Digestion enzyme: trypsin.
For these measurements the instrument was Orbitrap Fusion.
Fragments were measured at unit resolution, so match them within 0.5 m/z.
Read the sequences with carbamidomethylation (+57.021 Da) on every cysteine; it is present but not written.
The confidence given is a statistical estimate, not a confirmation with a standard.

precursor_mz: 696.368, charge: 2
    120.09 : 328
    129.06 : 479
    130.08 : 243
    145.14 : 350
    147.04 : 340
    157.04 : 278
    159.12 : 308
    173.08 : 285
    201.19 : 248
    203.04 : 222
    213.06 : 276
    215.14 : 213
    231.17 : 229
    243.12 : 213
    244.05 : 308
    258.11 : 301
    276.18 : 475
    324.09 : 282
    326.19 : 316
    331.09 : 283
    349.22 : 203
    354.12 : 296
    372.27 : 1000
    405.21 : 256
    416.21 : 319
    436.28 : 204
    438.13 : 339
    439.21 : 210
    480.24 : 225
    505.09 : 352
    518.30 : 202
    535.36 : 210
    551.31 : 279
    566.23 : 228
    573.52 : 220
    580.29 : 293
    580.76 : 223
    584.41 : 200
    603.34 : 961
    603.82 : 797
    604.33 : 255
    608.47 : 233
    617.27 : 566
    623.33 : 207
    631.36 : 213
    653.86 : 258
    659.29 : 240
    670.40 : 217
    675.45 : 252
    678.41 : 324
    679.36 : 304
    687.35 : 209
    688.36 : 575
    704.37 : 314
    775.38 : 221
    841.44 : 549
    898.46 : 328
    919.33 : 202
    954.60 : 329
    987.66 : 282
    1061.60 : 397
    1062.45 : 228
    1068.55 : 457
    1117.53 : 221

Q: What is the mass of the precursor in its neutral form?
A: A neutral mass of 1390.721 Da follows from (m/z − 1.00728) × 2.

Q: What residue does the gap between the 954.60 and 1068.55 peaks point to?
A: Here the gap is 113.95, a match for asparagine (N) with its residue mass of 114.04.

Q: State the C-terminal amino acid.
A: Lysine (K)

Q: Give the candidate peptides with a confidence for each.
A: SVHNLHSVLEEK
Conf.: very high, 99%

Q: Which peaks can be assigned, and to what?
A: {"y1-18": 129.06, "y1": 147.04, "a2": 159.12, "y2": 276.18, "b3": 324.09, "y3": 405.21, "b4": 438.13, "y4": 518.30, "b5": 551.31, "y10^2+": 603.34, "y5": 617.27, "b11^2+": 623.33, "b6-18": 670.40, "b6": 688.36, "y6": 704.37, "b7": 775.38, "y7": 841.44, "y8": 954.60, "b9": 987.66, "y9": 1068.55}

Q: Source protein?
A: TATA-box-binding protein (tbp, A9A4W1), residues 169 to 180.